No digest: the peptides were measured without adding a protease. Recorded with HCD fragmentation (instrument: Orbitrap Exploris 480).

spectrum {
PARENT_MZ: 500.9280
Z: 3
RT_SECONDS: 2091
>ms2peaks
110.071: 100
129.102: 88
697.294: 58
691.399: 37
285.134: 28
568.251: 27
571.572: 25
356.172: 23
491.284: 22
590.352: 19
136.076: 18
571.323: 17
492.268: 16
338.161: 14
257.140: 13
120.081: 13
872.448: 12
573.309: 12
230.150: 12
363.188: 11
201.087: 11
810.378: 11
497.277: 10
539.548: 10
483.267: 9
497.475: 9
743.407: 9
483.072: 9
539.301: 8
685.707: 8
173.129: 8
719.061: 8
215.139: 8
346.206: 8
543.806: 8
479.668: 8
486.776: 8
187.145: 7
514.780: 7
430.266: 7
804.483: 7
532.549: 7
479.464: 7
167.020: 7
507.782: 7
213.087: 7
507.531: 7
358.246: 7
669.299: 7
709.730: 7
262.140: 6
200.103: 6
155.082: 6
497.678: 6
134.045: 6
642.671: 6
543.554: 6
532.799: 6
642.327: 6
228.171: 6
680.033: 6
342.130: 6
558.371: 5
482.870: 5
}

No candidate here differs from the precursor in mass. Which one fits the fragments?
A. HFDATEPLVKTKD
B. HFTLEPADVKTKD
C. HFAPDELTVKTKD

Final answer: C, HFAPDELTVKTKD. The number of matched b and y ions is 6 for A, 6 for B and 14 for C.

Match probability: 99%
Labelled peaks: 110.07: imm(H), 120.08: imm(F), 134.05: y1, 187.15: internal LT-CO, 213.09: internal PD, 215.14: internal LT, 228.17: internal VK, 230.15: internal KT, 257.14: a2, 262.14: y2, 285.13: b2, 338.16: b3-H2O, 342.13: internal PDE, 346.21: y6++, 356.17: b3, 358.25: internal KTK, 363.19: y3, 430.27: internal TVKT, 491.28: y4, 568.25: b5, 573.31: y10++, 590.35: y5, 669.30: a6, 691.40: y6, 697.29: b6, 804.48: y7, 810.38: b7